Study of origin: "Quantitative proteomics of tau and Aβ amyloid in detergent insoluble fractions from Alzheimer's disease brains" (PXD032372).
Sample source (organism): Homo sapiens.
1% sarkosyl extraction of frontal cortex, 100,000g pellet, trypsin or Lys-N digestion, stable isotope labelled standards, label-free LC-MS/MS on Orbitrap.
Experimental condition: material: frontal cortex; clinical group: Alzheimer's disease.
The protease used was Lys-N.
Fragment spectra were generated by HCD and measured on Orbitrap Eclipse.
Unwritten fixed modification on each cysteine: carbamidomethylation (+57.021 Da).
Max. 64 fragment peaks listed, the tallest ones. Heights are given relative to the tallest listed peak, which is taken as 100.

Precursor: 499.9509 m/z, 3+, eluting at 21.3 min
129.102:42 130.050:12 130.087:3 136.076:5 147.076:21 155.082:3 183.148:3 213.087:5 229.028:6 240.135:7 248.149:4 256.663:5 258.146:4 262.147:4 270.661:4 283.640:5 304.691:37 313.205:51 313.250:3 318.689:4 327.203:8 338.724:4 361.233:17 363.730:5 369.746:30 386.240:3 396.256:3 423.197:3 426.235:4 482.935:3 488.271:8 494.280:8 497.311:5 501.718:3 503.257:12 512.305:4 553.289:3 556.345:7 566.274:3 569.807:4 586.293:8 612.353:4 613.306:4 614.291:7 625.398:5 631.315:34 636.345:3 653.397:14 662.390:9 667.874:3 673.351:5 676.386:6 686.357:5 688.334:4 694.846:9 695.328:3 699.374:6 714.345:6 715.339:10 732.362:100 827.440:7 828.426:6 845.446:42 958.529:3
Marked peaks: 147.08 [y1] | 503.26 [y4] | 631.32 [y5] | 732.36 [y6] | 845.45 [y7] | 958.53 [y8] | 258.15 [b2] | 386.24 [b3] | 270.66 [b5^2] | 653.40 [b6] | 327.20 [b6^2] | 676.39 [b12^2] | 130.05 [y1-NH3] | 613.31 [y5-H2O] | 614.29 [y5-NH3] | 714.35 [y6-H2O] | 715.34 [y6-NH3] | 827.44 [y7-H2O] | 828.43 [y7-NH3] | 240.14 [b2-H2O] | 426.24 [b4-NH3] | 262.15 [b5-NH3^2] | 318.69 [b6-NH3^2] | 667.87 [b12-NH3^2] | 625.40 [a6] | 155.08 [int GP]
Peptide: KEKGPILTQREAQ
Reliability: high
Modifications: none; Chemical formula: C64H112N20O21; Theoretical neutral mass: 1496.8311 Da; Precursor error: -0.1 ppm; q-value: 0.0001; Source protein: Ankyrin-2 (ANK2, Q01484); Organism: Homo sapiens